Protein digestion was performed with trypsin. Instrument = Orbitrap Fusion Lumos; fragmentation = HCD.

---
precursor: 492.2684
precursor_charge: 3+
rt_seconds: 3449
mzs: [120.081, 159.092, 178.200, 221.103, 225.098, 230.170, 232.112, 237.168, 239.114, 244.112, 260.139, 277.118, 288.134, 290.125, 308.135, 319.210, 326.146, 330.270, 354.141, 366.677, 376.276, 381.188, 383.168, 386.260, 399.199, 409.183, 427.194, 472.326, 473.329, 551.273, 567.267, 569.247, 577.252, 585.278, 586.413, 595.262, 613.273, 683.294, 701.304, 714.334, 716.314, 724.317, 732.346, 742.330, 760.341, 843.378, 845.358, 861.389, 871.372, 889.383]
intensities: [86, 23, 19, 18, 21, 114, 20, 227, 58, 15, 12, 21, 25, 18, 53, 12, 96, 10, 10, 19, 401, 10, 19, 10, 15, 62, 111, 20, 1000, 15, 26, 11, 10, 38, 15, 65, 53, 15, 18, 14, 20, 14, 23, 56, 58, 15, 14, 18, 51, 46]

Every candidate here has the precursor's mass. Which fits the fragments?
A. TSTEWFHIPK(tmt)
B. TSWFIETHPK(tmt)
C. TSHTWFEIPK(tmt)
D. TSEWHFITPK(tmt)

Option C: TSHTWFEIPK(tmt). b and y ion matches: 5 for A, 3 for B, 9 for C and 3 for D.

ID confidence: 98%
Annotated peaks: imm F at 120.08, imm W at 159.09, int. HT-H2O at 221.10, int. SH at 225.10, tag ion at 230.17, y2^2+ at 237.17, int. HT at 239.11, int. TW-CO at 260.14, int. FE at 277.12, int. TW at 288.13, b3-H2O at 308.14, b3 at 326.15, y1 at 376.28, a4 at 399.20, b4-H2O at 409.18, b4 at 427.19, y2 at 473.33, a5 at 585.28, y3 at 586.41, b5-H2O at 595.26, b5 at 613.27, a6 at 732.35, b6-H2O at 742.33, b6 at 760.34, a7 at 861.39, b7-H2O at 871.37, b7 at 889.38